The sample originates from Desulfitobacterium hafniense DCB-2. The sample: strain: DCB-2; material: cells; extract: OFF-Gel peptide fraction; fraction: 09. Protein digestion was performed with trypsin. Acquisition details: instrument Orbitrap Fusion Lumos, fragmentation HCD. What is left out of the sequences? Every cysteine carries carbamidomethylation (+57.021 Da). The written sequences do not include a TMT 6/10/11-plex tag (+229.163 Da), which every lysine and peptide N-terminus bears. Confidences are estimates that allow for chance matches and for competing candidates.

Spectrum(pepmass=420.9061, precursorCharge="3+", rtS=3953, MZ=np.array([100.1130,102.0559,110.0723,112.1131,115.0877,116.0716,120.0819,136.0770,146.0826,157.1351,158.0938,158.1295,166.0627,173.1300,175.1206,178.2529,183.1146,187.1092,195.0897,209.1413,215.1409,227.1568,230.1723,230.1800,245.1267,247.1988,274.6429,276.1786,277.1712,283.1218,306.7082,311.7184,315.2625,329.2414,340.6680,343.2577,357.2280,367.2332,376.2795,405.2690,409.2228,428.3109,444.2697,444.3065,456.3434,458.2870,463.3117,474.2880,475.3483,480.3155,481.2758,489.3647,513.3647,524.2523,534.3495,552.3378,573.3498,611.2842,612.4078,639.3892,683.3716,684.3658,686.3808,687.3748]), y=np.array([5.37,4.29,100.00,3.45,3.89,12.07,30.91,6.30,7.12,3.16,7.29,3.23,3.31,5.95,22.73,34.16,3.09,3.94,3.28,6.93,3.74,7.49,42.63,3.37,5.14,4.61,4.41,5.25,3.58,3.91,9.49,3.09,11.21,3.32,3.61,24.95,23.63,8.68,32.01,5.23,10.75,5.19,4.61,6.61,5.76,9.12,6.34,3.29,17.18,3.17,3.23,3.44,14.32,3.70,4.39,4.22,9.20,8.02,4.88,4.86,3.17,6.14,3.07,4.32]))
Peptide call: LIGHSDFSR (confidence 99%)
Mods: only the fixed ones
Molecular formula: C53[13C]4H90N15[15N]O16
Theoretical neutral mass: 1259.6825 Da
Error: +11.0 ppm
Share of listed intensity explained: 46%
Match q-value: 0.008
Taxon: Desulfitobacterium hafniense
Observed mass: 1259.696 Da
Matched peaks:
- 175.1206: y1+
- 409.2228: y3+
- 524.2523: y4+
- 611.2842: y5+
- 343.2577: b1+
- 456.3434: b2+
- 513.3647: b3+
- 158.0938: y1-NH3+
- 245.1267: y2-NH3+
- 315.2625: a1+
- 110.0723: imm H
- 120.0819: imm F
- 230.1723: tag ion